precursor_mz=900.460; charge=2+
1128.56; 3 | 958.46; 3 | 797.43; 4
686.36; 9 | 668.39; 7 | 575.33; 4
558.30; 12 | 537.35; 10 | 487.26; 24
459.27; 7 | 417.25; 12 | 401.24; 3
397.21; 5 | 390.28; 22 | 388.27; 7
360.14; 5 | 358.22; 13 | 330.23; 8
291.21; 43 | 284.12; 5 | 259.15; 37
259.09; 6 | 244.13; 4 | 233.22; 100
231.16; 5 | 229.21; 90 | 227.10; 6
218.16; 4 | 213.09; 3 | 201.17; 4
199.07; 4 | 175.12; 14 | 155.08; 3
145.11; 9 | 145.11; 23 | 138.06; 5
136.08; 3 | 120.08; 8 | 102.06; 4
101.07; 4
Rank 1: (+144.10)-NVEAQSTEEMFVK(+144.10) [secure]
Modifications: an iTRAQ 4-plex tag on the N-terminus and an iTRAQ 4-plex tag on K13 | Molecular formula: C72[13C]6H126N18[15N]2O26S | Theoretical neutral mass: 1798.9015 Da | Share of listed intensity explained: 45% | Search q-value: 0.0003 | Protein match: Leukocyte surface antigen CD47 (Cd47, Q61735) | Location: 45-57
Peak annotations:
291.21 y1
390.28 y2
537.35 y3
668.39 y4
797.43 y5
259.15 b1
358.22 b2
487.26 b3
558.30 b4
686.36 b5
231.16 a1
330.23 a2
459.27 a3
360.14 int. TEE
101.07 immonium Q
102.06 immonium E
120.08 immonium F
145.11 whole tag

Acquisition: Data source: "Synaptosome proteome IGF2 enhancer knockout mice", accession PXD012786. The sample was taken from Mus musculus. Recorded for this sample: strain: 129S1 background; material: striatal synaptosomes; itraq channels: wild type and Igf2 enhancer knockout striatum pools. The sample was digested using trypsin. Instrument of acquisition: Q Exactive.